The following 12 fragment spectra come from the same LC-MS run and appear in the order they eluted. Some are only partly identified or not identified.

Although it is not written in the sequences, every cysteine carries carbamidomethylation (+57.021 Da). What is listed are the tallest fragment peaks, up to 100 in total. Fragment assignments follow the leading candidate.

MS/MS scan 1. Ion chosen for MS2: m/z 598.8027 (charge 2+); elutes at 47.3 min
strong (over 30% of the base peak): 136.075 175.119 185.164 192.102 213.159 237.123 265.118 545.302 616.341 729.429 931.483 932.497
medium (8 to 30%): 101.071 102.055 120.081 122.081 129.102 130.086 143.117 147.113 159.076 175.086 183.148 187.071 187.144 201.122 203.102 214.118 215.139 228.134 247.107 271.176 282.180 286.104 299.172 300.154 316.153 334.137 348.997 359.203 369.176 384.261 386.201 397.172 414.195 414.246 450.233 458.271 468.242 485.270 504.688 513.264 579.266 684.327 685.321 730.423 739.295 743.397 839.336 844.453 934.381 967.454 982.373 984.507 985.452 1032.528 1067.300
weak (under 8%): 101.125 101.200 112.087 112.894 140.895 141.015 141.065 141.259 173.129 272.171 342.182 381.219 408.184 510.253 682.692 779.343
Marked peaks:
175.119  y1
272.171  y2
359.203  y3
458.271  y4
545.302  y5
616.341  y6
729.429  y7
844.453  y8
931.483  y9
1032.528  y10
265.118  b2
247.107  b2-H2O
334.137  b3-H2O
237.123  a2
300.154  int(DLA)
112.087  immonium R-NH3
136.075  immonium Y
Proposed sequence: YTSDLASVSPR selected as M+1
ID confidence: 0.99
Modified residues: none | Chemical formula: C51H82N14O19 | Intensity explained: 40% | Cleavages seen: 10 of 10 | Observed mass: 1195.591 Da (M+1 peak)

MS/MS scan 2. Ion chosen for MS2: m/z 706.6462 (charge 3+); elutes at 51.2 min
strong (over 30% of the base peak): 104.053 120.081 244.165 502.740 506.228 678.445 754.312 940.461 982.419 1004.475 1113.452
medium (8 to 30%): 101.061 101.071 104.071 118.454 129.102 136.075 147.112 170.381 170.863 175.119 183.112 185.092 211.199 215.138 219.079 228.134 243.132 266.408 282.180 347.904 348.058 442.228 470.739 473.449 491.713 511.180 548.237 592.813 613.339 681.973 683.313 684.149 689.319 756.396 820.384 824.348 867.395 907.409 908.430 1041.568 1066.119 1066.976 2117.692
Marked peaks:
147.112  y1
244.165  y2
820.384  y8
907.409  y9
1004.475  y10
502.740  y10²⁺
511.180  b6
754.312  b9
867.395  b10
982.419  b11
491.713  b11²⁺
1113.452  b12
129.102  y1-H2O
470.739  y10-CH4SO²⁺
548.237  b12-H2O²⁺
185.092  int(PS)
104.053  immonium M
Proposed sequence: SGDGGHGSVLDMPSSSM(ox)GPTPK selected as M+1
ID confidence: 0.90
Modified residues: oxidation on M17 | Chemical formula: C85H137N25O34S2 | Intensity explained: 48% | Cleavages seen: 9 of 21 | Protein match: GTP-binding protein OBGC2 (AXG93_3873s1340, A0A176VLD5) | Protein positions: 105-126 | Protein's organism: Marchantia polymorpha | Observed mass: 2116.917 Da (M+1 peak)

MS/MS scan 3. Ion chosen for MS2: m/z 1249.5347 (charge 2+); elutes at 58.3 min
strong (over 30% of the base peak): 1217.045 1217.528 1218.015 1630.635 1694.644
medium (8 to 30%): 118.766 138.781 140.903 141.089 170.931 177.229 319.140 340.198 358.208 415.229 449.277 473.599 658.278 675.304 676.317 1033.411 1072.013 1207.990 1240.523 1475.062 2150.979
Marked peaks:
358.208  y4
415.229  y5
676.317  y8
1694.644  y18
1033.411  y22²⁺
319.140  b3
675.304  b7
658.278  b7-NH3
1240.523  prec-NH3²⁺
Proposed sequence: GFNIGGEKPPGDDDM(ox)GMSSSSGPGGK selected as M+1
ID confidence: 0.50
Competing matches: GFNIGGEKPPGDDDMGM(ox)SSSSGPGGK selected as M+1 0.25; GFNIGGEKPP(ox)GDDDMGMSSSSGPGGK selected as M+1 0.10
Protein match: Eukaryotic translation initiation factor 3 subunit G (AXG93_131s1360, A0A176W2J8) | Protein positions: 153-178 | Protein's organism: Marchantia polymorpha | Observed mass: 2497.055 Da (M+1 peak)

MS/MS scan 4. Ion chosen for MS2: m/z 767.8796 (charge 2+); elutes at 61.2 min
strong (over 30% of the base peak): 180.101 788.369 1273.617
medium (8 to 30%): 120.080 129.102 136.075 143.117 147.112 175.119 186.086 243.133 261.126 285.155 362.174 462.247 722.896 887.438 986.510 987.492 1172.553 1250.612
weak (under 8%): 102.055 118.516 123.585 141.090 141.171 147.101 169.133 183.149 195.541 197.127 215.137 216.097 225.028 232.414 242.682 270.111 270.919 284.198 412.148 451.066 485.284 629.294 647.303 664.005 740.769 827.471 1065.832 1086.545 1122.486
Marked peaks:
175.119  y1
462.247  y4
788.369  y7
887.438  y8
986.510  y9
1273.617  y12
261.126  b2
362.174  b3
647.303  b6
197.127  b2-CH4SO
629.294  b6-H2O
102.055  immonium E
Proposed sequence: LM(ox)TGEVVPNDGMVR selected as M+1
ID confidence: 0.90
Modified residues: oxidation on M2 | Chemical formula: C63H108N18O22S2 | Intensity explained: 46% | Cleavages seen: 7 of 13 | Observed mass: 1533.745 Da (M+1 peak)

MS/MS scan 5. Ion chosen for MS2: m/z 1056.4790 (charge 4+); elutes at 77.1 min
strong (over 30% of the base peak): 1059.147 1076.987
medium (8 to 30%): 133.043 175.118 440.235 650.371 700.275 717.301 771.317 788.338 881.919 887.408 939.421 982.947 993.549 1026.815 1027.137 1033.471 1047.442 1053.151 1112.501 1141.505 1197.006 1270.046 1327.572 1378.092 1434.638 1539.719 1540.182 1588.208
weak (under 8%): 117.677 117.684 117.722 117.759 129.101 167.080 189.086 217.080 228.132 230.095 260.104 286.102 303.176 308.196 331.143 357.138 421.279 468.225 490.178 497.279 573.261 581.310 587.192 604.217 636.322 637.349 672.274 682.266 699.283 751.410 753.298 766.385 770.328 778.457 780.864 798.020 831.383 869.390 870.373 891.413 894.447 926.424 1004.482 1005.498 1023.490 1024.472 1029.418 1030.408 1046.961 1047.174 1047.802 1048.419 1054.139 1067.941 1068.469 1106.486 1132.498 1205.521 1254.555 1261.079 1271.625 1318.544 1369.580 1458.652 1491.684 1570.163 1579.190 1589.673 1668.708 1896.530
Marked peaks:
175.118  y1
303.176  y2
440.235  y3
650.371  y5
778.457  y6
993.549  y8
497.279  y8²⁺
1271.625  y10
636.322  y10²⁺
780.864  y13²⁺
831.383  y14²⁺
881.919  y15²⁺
939.421  y16²⁺
982.947  y17²⁺
1033.471  y18²⁺
1076.987  y19²⁺
1141.505  y20²⁺
1205.521  y21²⁺
1270.046  y22²⁺
1327.572  y23²⁺
1378.092  y24²⁺
1434.638  y25²⁺
1539.719  y27²⁺
1026.815  y27³⁺
1588.208  y28²⁺
1059.147  y28³⁺
1112.501  y29³⁺
217.080  b2
490.178  b5
604.217  b6
717.301  b7
788.338  b8
887.408  b9
1047.442  b10
1024.472  y18-H2O²⁺
1068.469  y19-NH3²⁺
1132.498  y20-H2O²⁺
1197.006  y21-NH3²⁺
1318.544  y23-H2O²⁺
1369.580  y24-NH3²⁺
286.102  b3-H2O
357.138  b4-H2O
587.192  b6-NH3
699.283  b7-H2O
700.275  b7-NH3
770.328  b8-H2O
771.317  b8-NH3
869.390  b9-H2O
870.373  b9-NH3
1029.418  b10-H2O
1030.408  b10-NH3
189.086  a2
228.132  int(NI)
260.104  int(VC)
308.196  int(PPL)
331.143  int(AVC)
421.279  int(PPLL)
468.225  int(CPPL)
637.349  int(PPLLTD)
133.043  immonium C(cam)
Proposed sequence: DTSADNIAVCPPLLTDEQESTSDTTSSDYDSQKPIHQR selected as M+1
ID confidence: 0.99
Modified residues: only the fixed ones | Chemical formula: C173H273N49O72S | Intensity explained: 77% | Cleavages seen: 28 of 37 | Observed mass: 4221.887 Da (M+1 peak)

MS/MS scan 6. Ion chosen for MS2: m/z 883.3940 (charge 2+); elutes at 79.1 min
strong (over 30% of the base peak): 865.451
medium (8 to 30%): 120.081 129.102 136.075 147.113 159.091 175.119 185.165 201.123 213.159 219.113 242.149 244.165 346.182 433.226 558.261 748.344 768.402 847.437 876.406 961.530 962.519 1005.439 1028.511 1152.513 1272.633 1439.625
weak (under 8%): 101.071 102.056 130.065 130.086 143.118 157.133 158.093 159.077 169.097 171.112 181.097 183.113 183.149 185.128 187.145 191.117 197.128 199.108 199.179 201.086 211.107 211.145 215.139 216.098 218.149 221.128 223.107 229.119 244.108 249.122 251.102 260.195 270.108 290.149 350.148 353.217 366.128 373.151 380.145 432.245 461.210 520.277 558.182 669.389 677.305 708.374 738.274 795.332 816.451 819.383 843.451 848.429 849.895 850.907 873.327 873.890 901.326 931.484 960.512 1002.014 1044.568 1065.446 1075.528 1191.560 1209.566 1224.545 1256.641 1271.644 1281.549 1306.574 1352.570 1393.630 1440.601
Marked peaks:
175.119  y1
346.182  y3
461.210  y4
558.261  y5
768.402  y7
865.451  y8
433.226  y8²⁺
1028.511  y9
1191.560  y10
1393.630  y12
244.108  b2
373.151  b3
738.274  b6
901.326  b7
158.093  y1-NH3
848.429  y8-NH3
270.108  int(PN(deam)G)
366.128  int(SDY)
520.277  int(PPLPN(deam))
102.056  immonium E
136.075  immonium Y
159.091  immonium W
Proposed sequence: WGESDYYPPLPN(deam)GNR
ID confidence: 0.95
Modified residues: deamidation on N12 | Chemical formula: C80H108N20O26 | Precursor error: -0.5 ppm | Intensity explained: 37% | Cleavages seen: 10 of 14 | Observed mass: 1764.773 Da

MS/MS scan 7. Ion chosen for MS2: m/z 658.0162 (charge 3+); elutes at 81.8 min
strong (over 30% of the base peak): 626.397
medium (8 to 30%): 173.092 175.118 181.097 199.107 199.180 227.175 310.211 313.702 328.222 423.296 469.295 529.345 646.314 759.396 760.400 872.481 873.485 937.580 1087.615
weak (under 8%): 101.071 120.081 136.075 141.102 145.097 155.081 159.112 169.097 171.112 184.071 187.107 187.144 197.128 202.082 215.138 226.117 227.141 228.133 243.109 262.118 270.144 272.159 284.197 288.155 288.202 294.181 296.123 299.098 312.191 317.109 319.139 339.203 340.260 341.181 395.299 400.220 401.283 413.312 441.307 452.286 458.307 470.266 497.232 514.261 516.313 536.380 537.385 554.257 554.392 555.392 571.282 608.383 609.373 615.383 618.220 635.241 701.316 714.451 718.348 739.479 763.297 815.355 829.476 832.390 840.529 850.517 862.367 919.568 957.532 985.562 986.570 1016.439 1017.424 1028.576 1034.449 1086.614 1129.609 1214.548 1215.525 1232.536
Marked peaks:
175.118  y1
288.202  y2
401.283  y3
458.307  y4
529.345  y5
626.397  y6
313.702  y6²⁺
739.479  y7
840.529  y8
937.580  y9
469.295  y9²⁺
173.092  b2
272.159  b3
400.220  b4
514.261  b5
571.282  b6
718.348  b7
832.390  b8
1034.449  b10
609.373  y6-NH3
919.568  y9-H2O
155.081  b2-H2O
497.232  b5-NH3
554.257  b6-NH3
701.316  b7-NH3
1016.439  b10-H2O
1017.424  b10-NH3
1214.548  b12-H2O
1215.525  b12-NH3
145.097  a2
141.102  int(PA-CO)
169.097  int(PA)
171.112  int(AV)
181.097  int(PT-H2O)
184.071  int(NS-H2O)
187.144  int(TI-CO)
197.128  int(TI-H2O)
199.107  int(PT)
199.180  int(LI-CO)
202.082  int(NS)
215.138  int(TI)
226.117  int(PAG)
227.175  int(LI)
228.133  int(VQ)
243.109  int(QN)
262.118  int(FN)
284.197  int(GLI)
294.181  int(PTI-H2O)
299.098  int(NSD-H2O)
312.191  int(PTI)
317.109  int(NSD)
319.139  int(NGF)
339.203  int(IPAG)
452.286  int(PAGLI)
101.071  immonium Q
120.081  immonium F
Proposed sequence: TAVQNGFNSDPTIPAGLIR selected as M+1
ID confidence: 0.99
Modified residues: none | Chemical formula: C86H139N25O28 | Intensity explained: 65% | Cleavages seen: 16 of 18 | Protein match: Plant heme peroxidase family profile domain-containing protein (AXG93_4476s1010, A0A176W3Y4) | Protein positions: 173-191 | Protein's organism: Marchantia polymorpha | Observed mass: 1971.027 Da (M+1 peak)

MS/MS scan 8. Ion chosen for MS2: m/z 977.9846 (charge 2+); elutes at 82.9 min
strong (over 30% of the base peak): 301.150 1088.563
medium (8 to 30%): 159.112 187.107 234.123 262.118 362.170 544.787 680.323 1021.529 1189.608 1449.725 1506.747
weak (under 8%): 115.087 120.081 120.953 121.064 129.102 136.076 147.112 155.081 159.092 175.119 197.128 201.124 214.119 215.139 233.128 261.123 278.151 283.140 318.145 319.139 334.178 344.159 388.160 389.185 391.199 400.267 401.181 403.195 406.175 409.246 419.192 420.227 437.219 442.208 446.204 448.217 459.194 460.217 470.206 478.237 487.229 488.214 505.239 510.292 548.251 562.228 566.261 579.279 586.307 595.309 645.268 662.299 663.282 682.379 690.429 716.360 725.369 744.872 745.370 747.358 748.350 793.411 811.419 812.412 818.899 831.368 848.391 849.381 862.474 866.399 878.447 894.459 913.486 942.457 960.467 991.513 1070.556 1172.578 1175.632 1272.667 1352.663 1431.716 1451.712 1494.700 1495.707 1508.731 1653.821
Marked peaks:
147.112  y1
278.151  y2
478.237  y4
579.279  y5
680.323  y6
793.411  y7
894.459  y8
991.513  y9
1088.563  y10
544.787  y10²⁺
1189.608  y11
595.309  y11²⁺
1352.663  y12
1449.725  y13
725.369  y13²⁺
1506.747  y14
1653.821  y15
187.107  b2
301.150  b3
448.217  b4
505.239  b5
866.399  b8
129.102  y1-H2O
261.123  y2-NH3
389.185  y3-H2O
460.217  y4-H2O
1070.556  y10-H2O
1172.578  y11-NH3
586.307  y11-H2O²⁺
1431.716  y13-H2O
716.360  y13-H2O²⁺
744.872  y14-H2O²⁺
745.370  y14-NH3²⁺
818.899  y15-NH3²⁺
283.140  b3-H2O
487.229  b5-H2O
488.214  b5-NH3
848.391  b8-H2O
849.381  b8-NH3
159.112  a2
155.081  int(GP)
197.128  int(TI-H2O)
214.119  int(VN)
215.139  int(TI)
234.123  int(NF-CO)
262.118  int(NF)
318.145  int(GPY)
319.139  int(NFG)
344.159  int(PYT-H2O)
362.170  int(PYT)
409.246  int(PPTI)
419.192  int(GPYT)
510.292  int(PPTIT)
120.081  immonium F
136.076  immonium Y
Proposed sequence: SVNFGPYTPPTITTAEMK selected as M+1
ID confidence: 0.99
Modified residues: none | Chemical formula: C88H136N20O28S | Intensity explained: 72% | Cleavages seen: 15 of 17 | Protein match: Uncharacterized protein (AXG93_163s1270, A0A176VCA7) | Protein positions: 1303-1320 | Protein's organism: Marchantia polymorpha | Observed mass: 1953.955 Da (M+1 peak)

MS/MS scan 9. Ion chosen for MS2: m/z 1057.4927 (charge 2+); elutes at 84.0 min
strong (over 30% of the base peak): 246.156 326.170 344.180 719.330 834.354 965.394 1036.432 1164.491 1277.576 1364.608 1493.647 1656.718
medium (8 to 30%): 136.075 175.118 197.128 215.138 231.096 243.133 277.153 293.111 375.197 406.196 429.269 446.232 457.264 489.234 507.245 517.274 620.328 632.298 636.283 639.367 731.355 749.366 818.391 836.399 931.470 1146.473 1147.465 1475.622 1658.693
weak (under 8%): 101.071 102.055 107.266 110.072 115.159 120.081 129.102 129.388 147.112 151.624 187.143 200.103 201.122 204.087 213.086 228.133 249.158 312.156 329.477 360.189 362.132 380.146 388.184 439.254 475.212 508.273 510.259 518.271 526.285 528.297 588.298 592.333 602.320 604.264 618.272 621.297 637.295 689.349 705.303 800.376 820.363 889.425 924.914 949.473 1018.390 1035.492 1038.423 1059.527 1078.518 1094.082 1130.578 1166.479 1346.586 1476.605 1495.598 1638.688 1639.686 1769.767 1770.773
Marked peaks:
175.118  y1
246.156  y2
375.197  y3
446.232  y4
517.274  y5
632.298  y6
719.330  y7
834.354  y8
965.394  y9
1036.432  y10
1164.491  y11
1277.576  y12
1364.608  y13
1493.647  y14
1656.718  y15
215.138  b2
344.180  b3
457.264  b4
620.328  b5
749.366  b6
836.399  b7
1146.473  y11-H2O
1147.465  y11-NH3
1346.586  y13-H2O
1638.688  y15-H2O
1639.686  y15-NH3
197.128  b2-H2O
326.170  b3-H2O
439.254  b4-H2O
602.320  b5-H2O
731.355  b6-H2O
818.391  b7-H2O
931.470  b8-H2O
1059.527  b9-H2O
1130.578  b10-H2O
187.143  a2
429.269  a4
592.333  a5
200.103  int(QA)
201.122  int(SL)
213.086  int(TE-H2O)
231.096  int(TE)
243.133  int(EI)
249.158  int(IY-CO)
277.153  int(IY)
293.111  int(YE)
362.132  int(YES-H2O)
380.146  int(YES)
388.184  int(EIY-H2O)
406.196  int(EIY)
507.245  int(TEIY)
101.071  immonium Q
102.055  immonium E
136.075  immonium Y
Proposed sequence: LTEIYESLQAMDSDAAEAR selected as M+1
ID confidence: 0.99
Modified residues: none | Chemical formula: C88H141N23O35S | Intensity explained: 83% | Cleavages seen: 17 of 18 | Protein match: ABC transporter domain-containing protein (AXG93_4343s1270, A0A176VU79) | Protein positions: 287-305 | Protein's organism: Marchantia polymorpha | Observed mass: 2112.971 Da (M+1 peak)

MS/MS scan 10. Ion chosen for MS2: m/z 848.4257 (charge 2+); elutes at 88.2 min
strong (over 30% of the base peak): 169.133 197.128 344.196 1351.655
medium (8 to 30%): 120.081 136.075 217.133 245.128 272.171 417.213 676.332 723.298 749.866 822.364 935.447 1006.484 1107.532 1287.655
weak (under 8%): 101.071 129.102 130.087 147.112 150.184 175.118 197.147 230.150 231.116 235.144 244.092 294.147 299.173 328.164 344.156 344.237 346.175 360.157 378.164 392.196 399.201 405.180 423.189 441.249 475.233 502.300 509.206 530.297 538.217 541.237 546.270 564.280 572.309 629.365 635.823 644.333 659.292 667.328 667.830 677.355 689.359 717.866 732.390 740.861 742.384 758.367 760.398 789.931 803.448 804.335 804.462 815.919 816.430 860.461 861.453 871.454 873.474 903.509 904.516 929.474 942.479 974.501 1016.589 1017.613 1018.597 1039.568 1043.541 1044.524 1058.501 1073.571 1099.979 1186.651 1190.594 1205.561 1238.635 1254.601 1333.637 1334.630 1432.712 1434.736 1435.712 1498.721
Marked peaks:
147.112  y1
294.147  y2
423.189  y3
538.217  y4
723.298  y6
822.364  y7
935.447  y8
1006.484  y9
1107.532  y10
1254.601  y11
1351.655  y12
676.332  y12²⁺
1498.721  y13
749.866  y13²⁺
197.128  b2
344.196  b3
441.249  b4
689.359  b6
760.398  b7
129.102  y1-H2O
130.087  y1-NH3
230.150  y2-CH4SO
405.180  y3-H2O
758.367  y7-CH4SO
871.454  y8-CH4SO
1043.541  y10-CH4SO
1287.655  y12-CH4SO
1333.637  y12-H2O
1334.630  y12-NH3
644.333  y12-CH4SO²⁺
667.328  y12-H2O²⁺
717.866  y13-CH4SO²⁺
740.861  y13-H2O²⁺
742.384  b7-H2O
169.133  a2
217.133  int(FP-CO)
244.092  int(QD)
245.128  int(FP)
328.164  int(PFT-H2O)
346.175  int(PFT)
392.196  int(FPF)
417.213  int(PFTA)
530.297  int(PFTAI)
629.365  int(PFTAIV)
101.071  immonium Q
120.081  immonium F
667.830  y12-H2O²⁺ iso1
Proposed sequence: PVFPFTAIVGQDEM(ox)K selected as M+1
ID confidence: 0.90
Modified residues: oxidation on M14 | Chemical formula: C78H119N17O23S | Intensity explained: 73% | Cleavages seen: 12 of 14 | Observed mass: 1694.837 Da (M+1 peak)

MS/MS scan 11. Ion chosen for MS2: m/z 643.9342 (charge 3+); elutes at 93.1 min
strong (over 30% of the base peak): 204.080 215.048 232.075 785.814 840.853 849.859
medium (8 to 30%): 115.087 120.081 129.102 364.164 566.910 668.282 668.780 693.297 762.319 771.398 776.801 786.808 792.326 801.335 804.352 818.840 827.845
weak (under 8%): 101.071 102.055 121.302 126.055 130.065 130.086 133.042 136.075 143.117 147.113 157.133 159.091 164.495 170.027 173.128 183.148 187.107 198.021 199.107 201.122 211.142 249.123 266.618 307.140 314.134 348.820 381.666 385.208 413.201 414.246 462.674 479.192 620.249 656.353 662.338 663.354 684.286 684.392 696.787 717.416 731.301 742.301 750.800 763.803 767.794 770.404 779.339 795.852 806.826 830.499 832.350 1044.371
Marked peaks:
147.113  y1
307.140  y2
364.164  y3
479.192  y4
762.319  y6
381.666  y6²⁺
693.297  y11²⁺
801.335  y13²⁺
849.859  y14²⁺
566.910  y14³⁺
620.249  y15³⁺
232.075  b2
129.102  y1-H2O
130.086  y1-NH3
684.286  y11-H2O²⁺
742.301  y12-NH3²⁺
792.326  y13-H2O²⁺
840.853  y14-H2O²⁺
204.080  a2
183.148  int(IP-CO)
199.107  int(PT)
211.142  int(IP)
314.134  int(PTD)
413.201  int(PTDV)
133.042  immonium C(cam)
159.091  immonium W
Proposed sequence: ACPTDVLEMIPWDGCK with a calcium ion in place of two protons (+37.947 Da) (unlocalised)
ID confidence: 0.90
Protein match: Photosystem I iron-sulfur center (psaC, P06251) | Protein positions: 20-35 | Protein's organism: Marchantia polymorpha | Observed mass: 1928.781 Da

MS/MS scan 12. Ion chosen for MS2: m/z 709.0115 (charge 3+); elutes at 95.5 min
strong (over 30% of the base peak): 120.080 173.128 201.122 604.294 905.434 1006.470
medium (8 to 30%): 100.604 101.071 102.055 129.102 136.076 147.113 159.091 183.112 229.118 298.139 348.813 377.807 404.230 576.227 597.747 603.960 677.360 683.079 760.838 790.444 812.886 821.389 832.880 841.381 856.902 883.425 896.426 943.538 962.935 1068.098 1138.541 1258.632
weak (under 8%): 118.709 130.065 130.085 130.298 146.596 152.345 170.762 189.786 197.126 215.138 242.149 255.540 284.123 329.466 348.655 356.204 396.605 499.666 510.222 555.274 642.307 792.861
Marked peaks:
147.113  y1
404.230  y3
677.360  y6
790.444  y7
821.389  y15²⁺
856.902  y16²⁺
905.434  y17²⁺
603.960  y17³⁺
642.307  y18³⁺
1006.470  y19²⁺
201.122  b2
129.102  y1-H2O
130.085  y1-NH3
812.886  y15-NH3²⁺
896.426  y17-H2O²⁺
183.112  b2-H2O
298.139  b3-H2O
173.128  a2
284.123  int(DPA)
102.055  immonium E
159.091  immonium W
604.294  y17³⁺ iso1
Proposed sequence: LSDPASDEALNALLATTWAK with a potassium ion in place of a proton (+37.956 Da); the site is not settled
ID confidence: 0.40
Competing matches: anything else 0.60
Observed mass: 2124.013 Da

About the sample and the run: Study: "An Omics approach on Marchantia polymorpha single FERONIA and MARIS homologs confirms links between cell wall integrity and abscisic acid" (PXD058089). The biological source of the sample is Marchantia polymorpha. Recorded for this sample: run type: fraction series; material: thallus with rhizoids; pooled conditions: Tak-1, Tak-2, Mpfer-1, Mpmri-1; extract: strong cation exchange fractionation; fraction: SCX fraction 6. Digested with trypsin. The peptide ions were fragmented by HCD; the mass spectrometer was Q Exactive Plus.